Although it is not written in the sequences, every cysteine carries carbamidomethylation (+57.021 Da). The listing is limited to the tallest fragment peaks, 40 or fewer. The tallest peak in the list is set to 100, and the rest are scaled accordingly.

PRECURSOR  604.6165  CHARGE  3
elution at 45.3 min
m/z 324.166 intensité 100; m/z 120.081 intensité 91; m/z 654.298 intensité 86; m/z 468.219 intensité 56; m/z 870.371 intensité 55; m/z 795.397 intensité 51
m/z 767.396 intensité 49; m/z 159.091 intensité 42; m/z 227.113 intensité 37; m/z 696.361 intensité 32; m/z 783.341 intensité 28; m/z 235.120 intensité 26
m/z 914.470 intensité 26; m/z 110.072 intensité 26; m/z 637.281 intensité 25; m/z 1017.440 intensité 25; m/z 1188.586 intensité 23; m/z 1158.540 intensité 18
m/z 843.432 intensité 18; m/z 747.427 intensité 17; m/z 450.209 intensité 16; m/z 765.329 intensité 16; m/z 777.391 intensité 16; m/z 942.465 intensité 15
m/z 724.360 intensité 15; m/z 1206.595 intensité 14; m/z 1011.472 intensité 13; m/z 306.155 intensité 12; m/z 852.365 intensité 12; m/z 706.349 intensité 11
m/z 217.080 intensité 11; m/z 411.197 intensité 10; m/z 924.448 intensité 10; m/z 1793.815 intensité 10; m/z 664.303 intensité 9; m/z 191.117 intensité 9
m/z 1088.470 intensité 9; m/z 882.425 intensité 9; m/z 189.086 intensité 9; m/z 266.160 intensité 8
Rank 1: HKEDTLAFSEWGSPHA (confidence 99%)
Mods: none
Elemental formula: C81H114N22O26
Calculated mass: 1810.8275 Da
Source protein: Pancreatic polypeptide prohormone (PPY, P01298)
Location: 69-84
Protein's organism: Homo sapiens
Neutral mass: 1810.828 Da
Residues whose order the peaks leave open: H1-K2, E3-L6, H15-A16
Ions assigned:
m/z 324.166 intensité 100 (y3); m/z 120.081 intensité 91 (imm F); m/z 654.298 intensité 86 (y6); m/z 468.219 intensité 56 (y5); m/z 870.371 intensité 55 (y8); m/z 795.397 intensité 51 (b7)
m/z 767.396 intensité 49 (?); m/z 159.091 intensité 42 (imm W); m/z 227.113 intensité 37 (y2); m/z 696.361 intensité 32 (a6); m/z 783.341 intensité 28 (y7); m/z 235.120 intensité 26 (PH internal)
m/z 914.470 intensité 26 (a8); m/z 110.072 intensité 26 (imm H); m/z 637.281 intensité 25 (?); m/z 1017.440 intensité 25 (y9); m/z 1188.586 intensité 23 (?); m/z 1158.540 intensité 18 (b10)
m/z 843.432 intensité 18 (?); m/z 747.427 intensité 17 (?); m/z 450.209 intensité 16 (y5-H2O); m/z 765.329 intensité 16 (y7-H2O); m/z 777.391 intensité 16 (b7-H2O); m/z 942.465 intensité 15 (b8)
m/z 724.360 intensité 15 (b6); m/z 1206.595 intensité 14 (?); m/z 1011.472 intensité 13 (?); m/z 306.155 intensité 12 (y3-H2O); m/z 852.365 intensité 12 (y8-H2O); m/z 706.349 intensité 11 (b6-H2O)
m/z 217.080 intensité 11 (DT internal); m/z 411.197 intensité 10 (y4); m/z 924.448 intensité 10 (b8-H2O); m/z 1793.815 intensité 10 (?); m/z 664.303 intensité 9 (b11-NH3++); m/z 191.117 intensité 9 (?)
m/z 1088.470 intensité 9 (y10); m/z 882.425 intensité 9 (?); m/z 189.086 intensité 9 (DT-CO internal); m/z 266.160 intensité 8 (b2)

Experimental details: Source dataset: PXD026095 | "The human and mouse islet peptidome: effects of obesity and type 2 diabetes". The study's record names Homo sapiens and Mus musculus. The peptides went into the measurement without being digested by a protease. The instrument in this experiment was Q Exactive.